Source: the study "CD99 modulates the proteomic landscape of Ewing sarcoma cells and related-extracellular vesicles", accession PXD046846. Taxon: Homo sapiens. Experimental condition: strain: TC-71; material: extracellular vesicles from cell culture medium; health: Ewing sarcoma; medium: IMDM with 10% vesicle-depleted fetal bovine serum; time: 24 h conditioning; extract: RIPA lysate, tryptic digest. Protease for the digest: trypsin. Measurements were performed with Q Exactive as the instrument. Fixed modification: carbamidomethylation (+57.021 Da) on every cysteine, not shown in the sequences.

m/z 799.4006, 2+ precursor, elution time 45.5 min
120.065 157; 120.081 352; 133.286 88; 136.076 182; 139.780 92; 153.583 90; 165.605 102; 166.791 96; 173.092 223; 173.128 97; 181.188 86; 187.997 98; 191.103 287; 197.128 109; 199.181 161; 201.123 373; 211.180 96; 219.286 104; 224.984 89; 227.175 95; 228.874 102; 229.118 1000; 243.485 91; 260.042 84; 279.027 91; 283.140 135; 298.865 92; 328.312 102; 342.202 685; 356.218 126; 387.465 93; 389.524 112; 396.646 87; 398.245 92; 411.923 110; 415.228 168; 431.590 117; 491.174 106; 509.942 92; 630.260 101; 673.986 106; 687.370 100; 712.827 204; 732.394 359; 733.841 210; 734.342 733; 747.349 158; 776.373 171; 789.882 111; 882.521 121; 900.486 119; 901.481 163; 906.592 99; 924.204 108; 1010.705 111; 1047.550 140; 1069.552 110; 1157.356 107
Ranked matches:
1. VELLYNPAFCSLAT - near certain, 99%
Calculated mass: 1596.7858 Da
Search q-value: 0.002
Organism: Bos taurus
Peptide ends: one end was not made by the enzyme
Order not fixed by the main ion series: V1-E2, L4-N6, P7-A8, C10-L12
Peak annotations: y1 (120.065); Imm-F (120.081); Imm-Y (136.076); y2-18 (173.092); y2 (191.103); a2 (201.123); b2 (229.118); internal NPA (283.140); b3 (342.202); internal ELL (356.218); b6 (732.394); b8 (900.486); b9 (1047.550)